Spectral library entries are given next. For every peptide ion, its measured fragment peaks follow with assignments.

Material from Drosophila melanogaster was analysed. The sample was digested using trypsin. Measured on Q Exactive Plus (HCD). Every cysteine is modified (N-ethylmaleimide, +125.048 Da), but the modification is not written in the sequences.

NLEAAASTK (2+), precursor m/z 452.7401
> (800.42,952)
> (747.36,665)
> (679.33,1011)
> (677.35,5684) y7
> (659.34,1516) y7-H2O
> (548.30,3564) y6
> (477.27,1069) y5
> (435.71,758)
> (406.23,1034) y4
> (400.71,637)
> (357.18,736) b3
> (351.20,792)
> (335.19,1158) y3
> (243.13,632) int(LE)
> (228.13,3066) b2
> (215.14,576) int(LE-CO)
> (201.12,873)
> (200.14,10000) a2
> (199.18,804)
> (195.11,597)
> (183.11,1459)
> (175.12,1198)
> (155.12,837)
> (147.11,1603) y1
> (130.09,587) y1-NH3
> (129.10,3184) y1-H2O
> (128.11,3325)
> (110.07,1338)
> (102.06,1180) imm E
> (97.17,638)
> (88.04,2788)
> (87.06,673) a1
> (86.10,6636) imm L/I
> (84.08,2805) imm K-NH3
> (84.05,869) imm E-H2O
> (74.06,529) imm T
> (72.08,1110)
> (70.07,1399)
> (63.73,2844)
> (63.73,692)
Posterior probability: 99%

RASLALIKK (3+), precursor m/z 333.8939
> (572.41,573) y5
> (531.32,634)
> (517.22,760)
> (501.38,963) y4
> (499.30,1621) b5
> (448.29,1864)
> (445.31,575)
> (443.30,1041)
> (428.26,1732) b4
> (388.29,1018) y3
> (386.76,1898)
> (382.21,2781)
> (372.72,1133)
> (360.24,1807)
> (330.21,955)
> (328.51,1389)
> (315.18,1616) b3
> (313.51,889)
> (305.10,855)
> (279.68,576)
> (275.21,1171) y2
> (246.67,941)
> (242.19,695)
> (200.14,966)
> (197.13,551)
> (187.11,633)
> (175.12,1984)
> (147.11,1239) y1
> (130.09,591) y1-NH3
> (129.10,4700) y1-H2O
> (120.08,3811)
> (98.98,570)
> (88.04,3020)
> (87.06,781)
> (86.10,10000) imm L/I
> (84.08,2249) imm K-NH3
> (84.05,1285)
> (72.08,4189)
> (70.07,973)
> (70.03,1039)
Posterior probability: 99%

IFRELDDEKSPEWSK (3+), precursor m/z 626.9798
> (1146.58,1229) b9
> (1018.48,6428) b8
> (937.54,8700)
> (897.39,2014)
> (889.44,9154) b7
> (866.91,1372) b14++
> (861.45,1103) y7
> (774.41,3901) b6
> (733.35,7876) y6
> (715.34,1163) y6-H2O
> (711.44,1468)
> (646.32,7161) y5
> (620.98,2374) p-H2O+++
> (617.31,2839) b10++
> (612.37,5043)
> (599.30,1537)
> (553.26,1860) y9++
> (495.75,2632) y8++
> (486.74,3907) y8-H2O++
> (469.27,10000)
> (454.25,1104)
> (431.23,1564) y7++
> (420.22,2446) y3
> (328.17,1288)
> (326.17,2003)
> (298.14,2144)
> (242.19,1902)
> (240.13,2639)
> (234.15,1949) y2
> (227.10,3660) int(PE)
> (217.08,1749)
> (215.14,1244)
> (199.07,2392)
> (187.14,2266)
> (175.12,2095)
> (159.09,1377) imm W
> (147.11,3810) y1
> (136.08,1305)
> (130.11,1220)
> (130.09,1794) y1-NH3
Posterior probability: 99%

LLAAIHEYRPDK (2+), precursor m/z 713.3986
> (1199.61,3332) y10
> (1128.58,1511) y9
> (1057.54,2430) y8
> (944.46,10000) y7
> (880.39,1588)
> (807.40,3161) y6
> (793.36,1939)
> (792.86,1530)
> (748.44,1894) b7
> (704.88,1908) p-NH3++
> (704.36,2400)
> (703.86,1806)
> (698.87,1771)
> (695.38,1893)
> (684.37,4925)
> (678.36,3641) y5
> (656.85,2142) y11++
> (649.35,4076)
> (640.34,4085) b11++
> (600.31,8578) y10++
> (597.30,1738)
> (585.33,1680)
> (564.79,3743) y9++
> (529.27,1672) y8++
> (472.73,3314) y7++
> (369.25,7073) b4
> (359.19,2202) y3
> (341.25,1875) a4
> (298.21,5657) b3
> (256.17,1576) int(LAA)
> (227.18,2476) b2
> (217.08,1651)
> (199.18,3023) a2
> (175.12,3272)
> (147.11,1947) y1
> (136.08,2422) imm Y
> (129.10,4388) y1-H2O
> (120.08,1750)
> (110.07,3833) imm H
> (102.06,1642) imm E
Posterior probability: 99%

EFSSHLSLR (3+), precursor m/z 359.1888
> (625.38,844) y5
> (545.31,659)
> (506.30,954)
> (488.32,4423) y4
> (473.76,735) y8++
> (442.30,660)
> (400.22,8340) y7++
> (391.22,1249) y7-H2O++
> (375.24,3889) y3
> (356.71,3051) y6++
> (347.18,620)
> (341.02,592)
> (326.72,754)
> (313.19,7903) y5++
> (312.13,1493) int(SSH)
> (302.18,732)
> (294.15,620)
> (294.12,690) int(SSH-H2O)
> (288.20,591) y2
> (276.11,583)
> (259.11,778) b2-H2O
> (249.12,1016) a2
> (244.17,555)
> (231.11,10000)
> (225.10,1247) int(SH)
> (211.14,1764)
> (186.09,1060)
> (183.15,2035)
> (175.12,1743) y1
> (147.11,781)
> (147.08,648)
> (143.12,1453)
> (129.10,1239)
> (120.08,9919) imm F
> (112.11,722)
> (110.07,2798) imm H
> (102.06,877) a1
> (86.10,4501) imm L/I
> (84.08,1026)
> (84.05,2488) imm E-H2O
Posterior probability: 99%